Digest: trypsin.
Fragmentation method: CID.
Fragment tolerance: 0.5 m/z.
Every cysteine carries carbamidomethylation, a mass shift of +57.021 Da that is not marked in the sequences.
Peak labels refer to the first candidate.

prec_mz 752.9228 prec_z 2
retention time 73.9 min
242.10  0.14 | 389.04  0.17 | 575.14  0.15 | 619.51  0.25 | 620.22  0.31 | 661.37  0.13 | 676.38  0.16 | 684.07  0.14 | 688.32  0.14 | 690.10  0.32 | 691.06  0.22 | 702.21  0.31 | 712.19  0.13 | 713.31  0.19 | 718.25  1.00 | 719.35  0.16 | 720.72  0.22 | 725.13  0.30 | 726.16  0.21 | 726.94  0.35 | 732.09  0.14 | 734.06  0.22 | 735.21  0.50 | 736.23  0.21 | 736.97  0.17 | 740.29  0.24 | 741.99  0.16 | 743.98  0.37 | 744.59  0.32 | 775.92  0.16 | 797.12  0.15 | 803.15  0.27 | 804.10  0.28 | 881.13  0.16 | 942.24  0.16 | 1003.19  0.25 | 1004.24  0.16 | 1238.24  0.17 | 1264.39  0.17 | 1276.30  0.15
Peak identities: 575.14 y5, 690.10 y6, 803.15 y7, 242.10 b2, 389.04 b3, 702.21 b6, 743.98 prec-18^2+, 744.59 prec-17^2+
Top candidate: LQFLSLLDNNVTK
Confidence: 99%
Modifications: none; Molecular formula: C68H113N17O21; Theoretical neutral mass: 1503.8297 Da; Error: +0.9 ppm; Share of listed intensity explained: 22%; Bond coverage: 5 of 12; Order taken from the database: L1-Q2, L4-L6, N9-K13